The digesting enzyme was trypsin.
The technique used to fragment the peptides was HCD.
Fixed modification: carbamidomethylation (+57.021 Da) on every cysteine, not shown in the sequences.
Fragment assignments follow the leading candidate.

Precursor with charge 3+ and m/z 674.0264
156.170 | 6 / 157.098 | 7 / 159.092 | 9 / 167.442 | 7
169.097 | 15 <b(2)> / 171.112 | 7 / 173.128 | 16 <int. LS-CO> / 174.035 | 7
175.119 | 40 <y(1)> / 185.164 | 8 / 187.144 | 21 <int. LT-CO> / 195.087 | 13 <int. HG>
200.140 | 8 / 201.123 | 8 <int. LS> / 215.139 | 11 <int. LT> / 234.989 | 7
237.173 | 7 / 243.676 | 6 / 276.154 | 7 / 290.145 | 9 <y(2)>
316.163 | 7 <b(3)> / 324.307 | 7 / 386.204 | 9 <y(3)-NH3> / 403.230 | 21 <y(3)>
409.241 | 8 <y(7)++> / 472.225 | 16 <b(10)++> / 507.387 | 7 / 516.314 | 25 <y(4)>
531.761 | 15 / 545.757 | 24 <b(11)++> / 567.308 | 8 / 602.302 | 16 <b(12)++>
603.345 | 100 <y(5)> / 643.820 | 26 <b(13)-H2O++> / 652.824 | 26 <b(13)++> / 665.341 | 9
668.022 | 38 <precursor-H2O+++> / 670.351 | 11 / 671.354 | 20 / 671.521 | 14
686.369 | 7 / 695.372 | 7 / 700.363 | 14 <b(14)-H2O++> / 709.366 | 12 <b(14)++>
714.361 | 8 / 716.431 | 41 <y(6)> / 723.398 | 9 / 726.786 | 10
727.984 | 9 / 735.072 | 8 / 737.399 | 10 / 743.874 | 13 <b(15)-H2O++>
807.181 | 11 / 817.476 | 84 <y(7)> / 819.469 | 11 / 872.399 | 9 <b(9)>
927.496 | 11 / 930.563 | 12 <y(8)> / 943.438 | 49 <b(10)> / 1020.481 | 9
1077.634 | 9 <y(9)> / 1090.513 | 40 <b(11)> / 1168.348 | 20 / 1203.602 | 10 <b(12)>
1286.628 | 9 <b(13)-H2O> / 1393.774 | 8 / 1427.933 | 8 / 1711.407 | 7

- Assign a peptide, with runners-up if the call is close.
    APFAAHGYGAFLTLSILDR - high, 99%

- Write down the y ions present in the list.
  y1, y2, y3, y4, y5, y6, y7, y8 and y9.